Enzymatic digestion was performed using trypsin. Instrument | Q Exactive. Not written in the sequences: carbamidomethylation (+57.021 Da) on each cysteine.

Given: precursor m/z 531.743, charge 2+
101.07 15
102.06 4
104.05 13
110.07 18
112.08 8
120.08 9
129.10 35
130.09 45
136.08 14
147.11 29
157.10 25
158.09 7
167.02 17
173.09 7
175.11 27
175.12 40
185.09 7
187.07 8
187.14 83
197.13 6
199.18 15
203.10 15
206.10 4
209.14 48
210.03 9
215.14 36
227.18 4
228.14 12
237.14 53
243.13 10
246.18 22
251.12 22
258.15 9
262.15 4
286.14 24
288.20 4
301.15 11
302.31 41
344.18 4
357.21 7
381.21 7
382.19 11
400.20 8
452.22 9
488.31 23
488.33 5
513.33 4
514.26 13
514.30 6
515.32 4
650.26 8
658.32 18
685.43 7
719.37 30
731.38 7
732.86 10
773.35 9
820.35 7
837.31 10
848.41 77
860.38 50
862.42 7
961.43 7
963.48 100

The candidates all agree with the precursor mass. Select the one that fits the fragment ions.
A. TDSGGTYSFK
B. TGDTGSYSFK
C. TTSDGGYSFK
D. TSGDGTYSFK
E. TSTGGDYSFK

C. Matched b and y fragment ions: 3 for A, 3 for B, 8 for C, 3 for D and 4 for E.

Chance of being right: 0.99
Assigned peaks: 120.08 -> Imm-F, 129.10 -> y1-H2O, 130.09 -> y1-NH3, 136.08 -> Imm-Y, 147.11 -> y1, 175.11 -> a2, 185.09 -> b2-H2O, 203.10 -> b2, 301.15 -> y5 2+, 381.21 -> y3, 658.32 -> y6, 773.35 -> y7, 860.38 -> y8, 961.43 -> y9